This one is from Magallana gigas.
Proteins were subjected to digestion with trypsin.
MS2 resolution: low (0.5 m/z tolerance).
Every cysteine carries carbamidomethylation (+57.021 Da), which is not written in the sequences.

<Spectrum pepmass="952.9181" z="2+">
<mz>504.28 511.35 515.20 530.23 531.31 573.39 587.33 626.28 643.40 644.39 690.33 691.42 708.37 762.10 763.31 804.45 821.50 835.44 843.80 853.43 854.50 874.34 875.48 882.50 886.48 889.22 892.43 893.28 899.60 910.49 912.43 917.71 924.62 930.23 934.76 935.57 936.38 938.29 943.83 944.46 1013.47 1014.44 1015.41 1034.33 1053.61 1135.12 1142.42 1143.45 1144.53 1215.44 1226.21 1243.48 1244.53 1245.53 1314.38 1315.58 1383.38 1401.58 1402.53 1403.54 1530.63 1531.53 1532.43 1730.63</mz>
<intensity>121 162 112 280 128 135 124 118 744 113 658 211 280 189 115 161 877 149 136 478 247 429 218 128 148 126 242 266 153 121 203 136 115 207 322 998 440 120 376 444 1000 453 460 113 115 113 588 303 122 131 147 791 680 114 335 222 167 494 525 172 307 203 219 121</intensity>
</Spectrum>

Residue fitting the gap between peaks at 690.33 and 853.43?
The spacing comes out at 163.10. That corresponds to tyrosine (Y), residue mass 163.06.

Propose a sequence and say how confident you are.
FAGVESATECYCGNALR
Conf.: 99%

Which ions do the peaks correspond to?
mz,ion
530.23,y5
690.33,y6
853.43,y7
1013.47,y8
1142.42,y9
1243.48,y10
1314.38,y11
1401.58,y12
1530.63,y13
843.80,y15++
504.28,b5
892.43,b9
1215.44,b11
1730.63,b16
573.39,b6-H2O
874.34,b9-H2O
1034.33,b10-H2O
943.83,parent-H2O++
531.31,y5 iso1
691.42,y6 iso1
854.50,y7 iso1
875.48,b9-H2O iso1
1014.44,y8 iso1
1143.45,y9 iso1
1244.53,y10 iso1
1402.53,y12 iso1
1531.53,y13 iso1

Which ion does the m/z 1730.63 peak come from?
m/z 1730.63 corresponds to b16, i.e. the first 16 residues (FAGVESATECYCGNAL), charge 1+.

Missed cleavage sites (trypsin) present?
Missed sites: 0.

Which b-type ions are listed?
b5, b9, b11 and b16.